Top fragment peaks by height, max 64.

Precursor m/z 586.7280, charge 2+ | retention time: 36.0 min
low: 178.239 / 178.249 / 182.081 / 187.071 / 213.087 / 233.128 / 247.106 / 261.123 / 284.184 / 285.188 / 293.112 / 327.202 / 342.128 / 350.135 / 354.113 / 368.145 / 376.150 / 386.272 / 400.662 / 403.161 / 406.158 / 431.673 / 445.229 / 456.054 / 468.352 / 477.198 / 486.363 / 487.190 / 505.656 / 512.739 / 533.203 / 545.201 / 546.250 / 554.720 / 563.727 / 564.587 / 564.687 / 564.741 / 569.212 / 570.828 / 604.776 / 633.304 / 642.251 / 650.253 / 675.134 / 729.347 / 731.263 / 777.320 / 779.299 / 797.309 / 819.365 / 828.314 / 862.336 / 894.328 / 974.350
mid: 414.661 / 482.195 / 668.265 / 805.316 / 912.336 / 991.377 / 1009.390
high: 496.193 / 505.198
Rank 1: YPDEYHGEY (prob. 0.99)
Molecular formula: C54H65N11O19 | Theoretical neutral mass: 1171.4458 Da | Precursor mass error: -3.7 ppm | Intensity explained: 75% | Bond coverage: 7 of 8 | Source protein: Calponin-3 (CNN3, Q15417) | Position in protein: 304-312 | Protein's organism: Homo sapiens
Explained peaks: 505.20 -> b4 | 496.19 -> b8++ | 912.34 -> y7 | 1009.39 -> y8 | 805.32 -> b6 | 991.38 -> b8 | 797.31 -> y6 | 862.34 -> b7 | 233.13 -> a2 | 261.12 -> b2 | 487.19 -> y4-H2O | 894.33 -> y7-H2O | 182.08 -> y1 | 293.11 -> y2-H2O | 376.15 -> b3 | 403.16 -> b6++ | 779.30 -> y6-H2O | 368.15 -> y3 | 642.25 -> int(PDEYH) | 431.67 -> b7++ | 213.09 -> int(PD) | 342.13 -> int(PDE) | 187.07 -> int(GE) | 777.32 -> a6 | 477.20 -> a4 | 350.14 -> y3-H2O | 545.20 -> int(DEYH)

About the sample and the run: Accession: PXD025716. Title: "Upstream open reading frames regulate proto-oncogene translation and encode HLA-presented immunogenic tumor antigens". Sample source (organism): Homo sapiens. Conditions of this sample: material: CD34-enriched hematopoietic progenitor cells from mobilized blood; clinical group: benign (no hematological malignancy); extract: HLA class I peptides (W6/32 immunoaffinity); method: nano-LC-MS/MS, Orbitrap Fusion Lumos, CID, positive. The experiment did not involve protease digestion of the sample. The fragments were produced by CID.